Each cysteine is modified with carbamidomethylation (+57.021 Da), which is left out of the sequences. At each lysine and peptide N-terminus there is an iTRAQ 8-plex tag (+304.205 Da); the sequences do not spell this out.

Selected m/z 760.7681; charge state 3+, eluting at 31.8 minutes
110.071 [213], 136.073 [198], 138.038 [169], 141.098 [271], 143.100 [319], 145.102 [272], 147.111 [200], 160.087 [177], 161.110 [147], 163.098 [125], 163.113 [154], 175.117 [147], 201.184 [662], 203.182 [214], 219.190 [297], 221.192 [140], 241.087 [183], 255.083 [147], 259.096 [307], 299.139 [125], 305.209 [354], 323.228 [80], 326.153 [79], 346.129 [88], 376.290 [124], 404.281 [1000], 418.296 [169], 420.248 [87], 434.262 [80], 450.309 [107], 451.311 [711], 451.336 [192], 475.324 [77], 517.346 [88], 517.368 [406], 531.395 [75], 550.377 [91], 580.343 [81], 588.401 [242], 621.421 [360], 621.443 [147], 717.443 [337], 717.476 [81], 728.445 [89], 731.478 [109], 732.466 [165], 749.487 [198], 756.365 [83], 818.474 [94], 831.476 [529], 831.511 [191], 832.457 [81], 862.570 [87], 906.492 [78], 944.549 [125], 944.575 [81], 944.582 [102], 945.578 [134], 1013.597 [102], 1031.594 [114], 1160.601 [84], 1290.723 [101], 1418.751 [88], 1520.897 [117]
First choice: VIAENLSEEEIQGLK
Confidence in the match: near certain
Mods: only the fixed ones; Error: -0.4 ppm; Intensity explained: 37%; Backbone bonds with an ion: 11 of 14; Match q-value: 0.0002; Residues the ladder does not order: G13-L14
Assignments: 451.311 is y1 +K; 621.421 is y3 +GL; 749.487 is y4 +Q; 862.570 is y5 +I; 404.281 is b1 +V; 517.368 is b2 +I; 588.401 is b3 +A; 717.443 is b4 +E; 831.476 is b5 +N; 944.575 is b6 +L; 1031.594 is b7 +S; 1418.751 is b10 +EEE; 732.466 is y4-NH3; 1013.597 is b7-H2O; 376.290 is a1

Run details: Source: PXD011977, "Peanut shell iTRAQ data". Sampled organism(s): Arachis hypogaea. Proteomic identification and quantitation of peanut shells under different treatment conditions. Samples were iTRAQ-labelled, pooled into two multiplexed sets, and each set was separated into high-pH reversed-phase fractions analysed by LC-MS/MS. Recorded for this sample: run type: fraction series; material: shell; extract: high-pH reversed-phase peptide fraction; itraq channels: mixed treatment conditions. For digestion, trypsin was used. Source instrument: TripleTOF 5600.